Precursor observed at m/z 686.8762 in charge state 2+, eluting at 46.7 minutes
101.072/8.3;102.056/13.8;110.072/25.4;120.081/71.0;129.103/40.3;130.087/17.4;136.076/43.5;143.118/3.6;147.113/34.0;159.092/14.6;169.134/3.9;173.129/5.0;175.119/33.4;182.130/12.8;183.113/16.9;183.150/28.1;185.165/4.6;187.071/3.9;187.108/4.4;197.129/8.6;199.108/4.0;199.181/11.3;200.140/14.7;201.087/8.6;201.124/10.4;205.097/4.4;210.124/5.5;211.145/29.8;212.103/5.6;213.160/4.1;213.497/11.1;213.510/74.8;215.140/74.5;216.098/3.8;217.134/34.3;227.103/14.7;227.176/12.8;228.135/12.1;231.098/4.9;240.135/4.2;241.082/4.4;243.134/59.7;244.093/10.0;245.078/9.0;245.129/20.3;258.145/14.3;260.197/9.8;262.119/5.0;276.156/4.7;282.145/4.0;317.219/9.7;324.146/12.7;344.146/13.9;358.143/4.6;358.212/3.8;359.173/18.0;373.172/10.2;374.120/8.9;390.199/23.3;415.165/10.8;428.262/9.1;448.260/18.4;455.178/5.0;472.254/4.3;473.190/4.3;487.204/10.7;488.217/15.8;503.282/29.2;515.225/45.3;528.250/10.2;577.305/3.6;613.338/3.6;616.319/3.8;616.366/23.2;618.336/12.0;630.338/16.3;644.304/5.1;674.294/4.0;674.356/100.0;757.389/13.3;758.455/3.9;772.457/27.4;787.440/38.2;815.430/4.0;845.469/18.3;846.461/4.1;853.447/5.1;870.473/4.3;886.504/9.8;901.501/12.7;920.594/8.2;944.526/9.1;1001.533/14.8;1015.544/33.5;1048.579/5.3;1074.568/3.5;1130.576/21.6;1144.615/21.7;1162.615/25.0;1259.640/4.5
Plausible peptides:
#1 LPFNEGVILNEK, 0.99
Modifications: none; Molecular formula: C63H101N15O19; Monoisotopic mass: 1371.7398 Da; Mass error: -1.4 ppm; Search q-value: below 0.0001; Taxon: Homo sapiens; Neutral mass: 1371.738 Da; Order not fixed by the main ion series: G6-V7
Peak annotations: 147.113 y1+, 276.156 y2+, 390.199 y3+, 503.282 y4+, 616.366 y5+, 772.457 y7+, 901.501 y8+, 1015.544 y9+, 1162.615 y10+, 630.338 y11++, 211.145 b2+, 358.212 b3+, 472.254 b4+, 757.389 b7+, 870.473 b8+, 129.103 y1-H2O+, 130.087 y1-NH3+, 258.145 y2-H2O+, 373.172 y3-NH3+, 853.447 b8-NH3+, 183.150 a2+, 359.173 int PFN, 488.217 int PFNE, 644.304 int PFNEGV, 102.056 imm E, 120.081 imm F

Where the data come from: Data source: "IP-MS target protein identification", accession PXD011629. Sample conditions: material: SDS-PAGE gel band of immunoprecipitate; treatment: immunoprecipitation with monoclonal antibody; extract: antibody pull-down, in-gel digest. Digestion of the proteins employed trypsin. For these spectra the fragmentation method was HCD.